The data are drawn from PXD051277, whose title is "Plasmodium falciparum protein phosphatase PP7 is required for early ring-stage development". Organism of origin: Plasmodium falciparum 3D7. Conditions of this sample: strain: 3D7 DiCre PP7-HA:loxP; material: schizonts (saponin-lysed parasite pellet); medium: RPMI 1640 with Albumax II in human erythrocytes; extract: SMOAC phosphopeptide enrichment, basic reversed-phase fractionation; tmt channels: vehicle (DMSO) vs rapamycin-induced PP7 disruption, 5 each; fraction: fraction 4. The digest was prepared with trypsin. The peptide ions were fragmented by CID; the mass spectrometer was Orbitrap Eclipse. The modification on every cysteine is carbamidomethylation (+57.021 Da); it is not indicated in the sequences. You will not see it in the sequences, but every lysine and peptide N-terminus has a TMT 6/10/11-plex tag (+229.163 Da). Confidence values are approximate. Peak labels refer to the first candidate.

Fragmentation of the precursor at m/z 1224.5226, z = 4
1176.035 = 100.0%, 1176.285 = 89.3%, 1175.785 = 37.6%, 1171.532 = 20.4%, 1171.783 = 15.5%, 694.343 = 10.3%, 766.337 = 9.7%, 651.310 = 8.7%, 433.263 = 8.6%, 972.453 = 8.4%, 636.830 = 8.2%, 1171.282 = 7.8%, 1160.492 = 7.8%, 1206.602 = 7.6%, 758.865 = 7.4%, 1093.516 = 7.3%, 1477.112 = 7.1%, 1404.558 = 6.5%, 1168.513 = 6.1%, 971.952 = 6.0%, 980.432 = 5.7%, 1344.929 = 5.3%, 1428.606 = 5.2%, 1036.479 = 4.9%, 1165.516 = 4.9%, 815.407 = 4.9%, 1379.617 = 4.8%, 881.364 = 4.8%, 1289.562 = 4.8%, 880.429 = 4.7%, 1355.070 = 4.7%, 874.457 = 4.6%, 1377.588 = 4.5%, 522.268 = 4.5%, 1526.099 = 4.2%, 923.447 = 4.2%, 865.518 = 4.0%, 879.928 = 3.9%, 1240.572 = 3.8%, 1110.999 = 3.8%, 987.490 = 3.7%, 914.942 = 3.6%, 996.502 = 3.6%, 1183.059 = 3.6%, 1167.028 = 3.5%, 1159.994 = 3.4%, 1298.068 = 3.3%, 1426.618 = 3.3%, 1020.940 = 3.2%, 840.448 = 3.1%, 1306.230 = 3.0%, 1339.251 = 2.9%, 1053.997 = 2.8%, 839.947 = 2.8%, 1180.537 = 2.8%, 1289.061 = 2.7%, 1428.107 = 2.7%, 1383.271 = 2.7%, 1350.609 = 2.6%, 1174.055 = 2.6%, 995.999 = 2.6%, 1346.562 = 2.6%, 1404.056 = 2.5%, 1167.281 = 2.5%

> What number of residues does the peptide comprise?
It contains 33 residues.

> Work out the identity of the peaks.
522.27 y4
651.31 y5 +E
766.34 y6 +D
881.36 y7 +D
980.43 y8 +V
1093.52 y9 +I
1206.60 y10 +I
839.95 y12++ +KD
923.45 y13++ +S[Phospho]
1167.03 y17++
1289.06 y19++ +DE
1428.11 y21++ +YD
865.52 b3 +KYD
433.26 b3++
636.83 b6++ +YED
694.34 b7++ +D
758.87 b8++ +E
815.41 b9++ +I
879.93 b10++ +E
1020.94 b12++ +S[Phospho]D
1159.99 b14++ +YD
1404.06 b18++
874.46 y13-H3PO4++
914.94 y13-NH3++
972.45 y14-NH3++
996.00 y15-H3PO4++
1036.48 y15-NH3++
1477.11 y22-NH3++
971.95 b12-H3PO4++
1111.00 b14-H3PO4++
1168.51 b15-H3PO4++
1355.07 b18-H3PO4++
840.45 y12++ isotope
880.43 b10++ isotope
996.50 y15-H3PO4++ isotope
1160.49 b14++ isotope
1289.56 y19++ isotope
1404.56 b18++ isotope
1428.61 y21++ isotope

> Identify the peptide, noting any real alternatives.
KYDYEDDEIES[Phospho]DYDDEEDQDS[Phospho]KDIIVDDEYPSR (confident, 99%)

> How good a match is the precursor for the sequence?
The calculated m/z comes out at 1224.5214, for an error of +1.0 ppm.